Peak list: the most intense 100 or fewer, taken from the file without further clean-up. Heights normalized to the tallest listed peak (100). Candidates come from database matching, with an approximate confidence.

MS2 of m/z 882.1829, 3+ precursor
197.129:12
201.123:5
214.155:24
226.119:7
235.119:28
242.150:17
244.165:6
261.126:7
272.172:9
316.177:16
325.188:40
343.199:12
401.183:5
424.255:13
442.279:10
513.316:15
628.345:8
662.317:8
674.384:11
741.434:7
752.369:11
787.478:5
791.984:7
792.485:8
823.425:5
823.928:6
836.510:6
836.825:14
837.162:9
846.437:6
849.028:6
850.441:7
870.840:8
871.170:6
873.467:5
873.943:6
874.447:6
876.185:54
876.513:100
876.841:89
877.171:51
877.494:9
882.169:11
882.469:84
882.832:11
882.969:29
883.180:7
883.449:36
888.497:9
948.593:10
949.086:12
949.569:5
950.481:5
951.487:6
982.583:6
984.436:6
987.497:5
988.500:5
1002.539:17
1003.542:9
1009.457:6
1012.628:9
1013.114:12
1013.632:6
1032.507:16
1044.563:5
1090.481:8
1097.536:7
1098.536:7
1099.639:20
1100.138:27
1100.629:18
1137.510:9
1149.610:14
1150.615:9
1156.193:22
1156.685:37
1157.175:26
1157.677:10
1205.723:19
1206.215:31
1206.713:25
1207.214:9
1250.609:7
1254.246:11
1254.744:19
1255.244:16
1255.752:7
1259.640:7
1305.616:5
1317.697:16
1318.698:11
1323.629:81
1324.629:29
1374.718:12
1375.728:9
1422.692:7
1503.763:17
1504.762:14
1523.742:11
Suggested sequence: HPVLC[Propionamide]QSLLPILVQHITGPVRPR (prob. 90%)
Modifications: propionamide on C5 | Molecular formula: C120H202N36O29S | Error: +4.1 ppm | Bonds covered: 9 of 22 | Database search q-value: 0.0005 | Protein: Myb-binding protein 1A (MYBBP1A, Q9BQG0) | Residues: 1005-1027 | Species: Homo sapiens | Precursor neutral mass: 2643.527 Da
Fragment matches: 272.17: y2; 791.98: y14²⁺; 948.59: y17²⁺; 1012.63: y18²⁺; 1099.64: y19²⁺; 1156.19: y20²⁺; 1205.72: y21²⁺; 1254.25: y22²⁺; 235.12: b2; 982.58: b17²⁺; 316.18: b3-H2O; 1044.56: b9-H2O; 628.35: b11-NH3²⁺; 1002.54: b18-NH3²⁺; 876.19: prec-H2O³⁺; 876.51: prec-NH3³⁺; 792.49: y14²⁺ iso1; 876.84: prec-NH3³⁺ iso1; 877.17: prec-NH3³⁺ iso2; 949.09: y17²⁺ iso1; 1100.14: y19²⁺ iso1; 1156.69: y20²⁺ iso1; 1206.22: y21²⁺ iso1; 1206.71: y21²⁺ iso2; 1207.21: y21²⁺ iso3; 1254.74: y22²⁺ iso1; 1255.24: y22²⁺ iso2; 1255.75: y22²⁺ iso3

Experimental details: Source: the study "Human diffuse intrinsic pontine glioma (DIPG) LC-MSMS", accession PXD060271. The sample originates from Homo sapiens. Proteolysis was carried out with trypsin. Spectra from Q Exactive HF, fragmentation method HCD.